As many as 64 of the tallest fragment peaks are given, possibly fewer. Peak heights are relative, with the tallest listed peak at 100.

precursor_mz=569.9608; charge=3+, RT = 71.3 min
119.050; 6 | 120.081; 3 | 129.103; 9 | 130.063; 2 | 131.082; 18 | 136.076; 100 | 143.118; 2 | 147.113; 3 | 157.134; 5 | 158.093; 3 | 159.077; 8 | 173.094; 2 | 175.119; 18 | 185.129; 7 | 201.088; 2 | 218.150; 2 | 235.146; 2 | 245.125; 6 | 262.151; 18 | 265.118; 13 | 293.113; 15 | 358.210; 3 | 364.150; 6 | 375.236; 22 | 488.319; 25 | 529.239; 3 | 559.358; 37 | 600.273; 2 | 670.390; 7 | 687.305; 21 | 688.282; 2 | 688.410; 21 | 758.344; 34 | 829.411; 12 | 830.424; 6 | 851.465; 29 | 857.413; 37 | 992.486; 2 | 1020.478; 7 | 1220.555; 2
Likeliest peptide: SAADRADAVYEALLSR
Assignment confidence: 99%
Runners-up: nothing close
Mods: none; Calculated monoisotopic mass: 1706.8588 Da; Mass error: +1.1 ppm; Share of listed intensity explained: 86%; Bonds covered: 10 of 15; Observed mass: 1706.861 Da
What each peak is:
119.050; 6 <?> | 120.081; 3 <?> | 129.103; 9 <?> | 130.063; 2 <?> | 131.082; 18 <a2> | 136.076; 100 <imm Y> | 143.118; 2 <?> | 147.113; 3 <?> | 157.134; 5 <internal AL-CO> | 158.093; 3 <y1-NH3> | 159.077; 8 <b2> | 173.094; 2 <internal EA-CO> | 175.119; 18 <y1> | 185.129; 7 <internal AL> | 201.088; 2 <internal EA> | 218.150; 2 <?> | 235.146; 2 <?> | 245.125; 6 <y2-NH3> | 262.151; 18 <y2> | 265.118; 13 <internal YE-CO> | 293.113; 15 <internal YE> | 358.210; 3 <y3-NH3> | 364.150; 6 <internal YEA> | 375.236; 22 <y3> | 488.319; 25 <y4> | 529.239; 3 <?> | 559.358; 37 <y5> | 600.273; 2 <?> | 670.390; 7 <y6-H2O> | 687.305; 21 <b7> | 688.282; 2 <?> | 688.410; 21 <?> | 758.344; 34 <b8> | 829.411; 12 <?> | 830.424; 6 <?> | 851.465; 29 <y7> | 857.413; 37 <b9> | 992.486; 2 <a10> | 1020.478; 7 <b10> | 1220.555; 2 <b12>

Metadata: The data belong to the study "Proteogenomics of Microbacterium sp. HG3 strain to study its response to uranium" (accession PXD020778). The sample under study is from Microbacterium sp. For digestion, trypsin was used. Run on Q Exactive HF.